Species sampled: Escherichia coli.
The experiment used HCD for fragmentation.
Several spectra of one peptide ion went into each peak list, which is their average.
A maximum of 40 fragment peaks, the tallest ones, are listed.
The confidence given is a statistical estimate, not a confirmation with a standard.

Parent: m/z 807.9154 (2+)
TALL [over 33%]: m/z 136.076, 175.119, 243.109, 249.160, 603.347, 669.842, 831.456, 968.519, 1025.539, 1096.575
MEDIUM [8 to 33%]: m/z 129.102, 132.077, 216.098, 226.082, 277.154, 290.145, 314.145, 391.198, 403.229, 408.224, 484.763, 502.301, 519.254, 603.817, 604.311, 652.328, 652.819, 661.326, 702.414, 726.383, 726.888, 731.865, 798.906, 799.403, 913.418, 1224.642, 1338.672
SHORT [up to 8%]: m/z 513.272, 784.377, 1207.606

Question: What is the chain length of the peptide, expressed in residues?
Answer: It has 14 residues.

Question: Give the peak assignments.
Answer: y1 175.119, y2 290.145, y3 403.229, y4 502.301, y5 603.347, y6 702.414, y7 831.456, y8 968.519, y8++ 484.763, y9 1025.539, y9++ 513.272, y10 1096.575, y11 1224.642, y12 1338.672, y12++ 669.842, y13++ 726.383, b2 277.154, b3 391.198, b4 519.254, b7 784.377, b8 913.418, y11-NH3 1207.606, y11-H2O++ 603.817, y11-NH3++ 604.311, y12-NH3++ 661.326, a2 249.160, prec-H2O++ 798.906, prec-NH3++ 799.403, internal NQ 243.109, internal NQA 314.145, imm Y 136.076, y13++ iso1 726.888

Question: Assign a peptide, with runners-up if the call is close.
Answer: YLNQAGHEVTVIDR (confidence 99%)

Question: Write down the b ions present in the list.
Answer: b2, b3, b4, b7 and b8.

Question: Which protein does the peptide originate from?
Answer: D-amino acid dehydrogenase (dadA, P0A6J5), residues 18 to 31.